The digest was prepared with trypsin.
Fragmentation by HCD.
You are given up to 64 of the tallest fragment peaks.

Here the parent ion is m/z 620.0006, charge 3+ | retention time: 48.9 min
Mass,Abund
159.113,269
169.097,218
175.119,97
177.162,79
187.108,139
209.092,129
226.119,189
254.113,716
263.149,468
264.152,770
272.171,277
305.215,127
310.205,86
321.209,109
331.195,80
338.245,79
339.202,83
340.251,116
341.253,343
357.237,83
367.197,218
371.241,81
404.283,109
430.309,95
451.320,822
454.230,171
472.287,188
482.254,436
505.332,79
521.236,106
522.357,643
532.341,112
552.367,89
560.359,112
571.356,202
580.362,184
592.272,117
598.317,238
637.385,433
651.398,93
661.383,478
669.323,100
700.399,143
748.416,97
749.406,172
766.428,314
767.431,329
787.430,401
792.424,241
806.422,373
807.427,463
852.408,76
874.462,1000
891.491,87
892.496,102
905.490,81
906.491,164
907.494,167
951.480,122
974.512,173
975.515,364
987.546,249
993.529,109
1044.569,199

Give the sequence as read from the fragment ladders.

The neutral mass is 1856.980 Da for the 3+ precursor at m/z 620.0006.

From a start of water plus a proton (19.018), the y ions read from the C-terminal end:
y1 451.320: +432.302 = K(+304.21)
y2 522.357: +71.037 = A
y3 651.398: +129.041 = E
Going from the last y ion to the whole peptide (MH+): 1206.59 = residues left unassigned

b series read N-terminus first; origin at a proton (1.007):
b1 404.283: +403.276 = V with the terminal +304.21
b2 532.341: +128.058 = Q
b3 661.383: +129.042 = E
b4 792.424: +131.041 = M
b5 891.491: +99.067 = V

Joining the ladders at b 891.491 and y 651.398: 316.11 = residues left unassigned

That gives [TMTpro]-VQEMV[316.11]EAK[TMTpro]; these steps do not settle the rest.

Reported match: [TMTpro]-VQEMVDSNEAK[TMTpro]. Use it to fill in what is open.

DSN accounts for the 316.11 gap (calc. 316.102).
Calculated mass 1856.980 Da; observed 1856.980 Da.

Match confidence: 0.99
Interpreted peaks:
874.462 b5-NH3
451.320 y1
522.357 y2
661.383 b3
792.424 b4
305.215 whole tag
532.341 b2
404.283 b1
748.416 y4-NH3
651.398 y3
891.491 b5
505.332 y2-NH3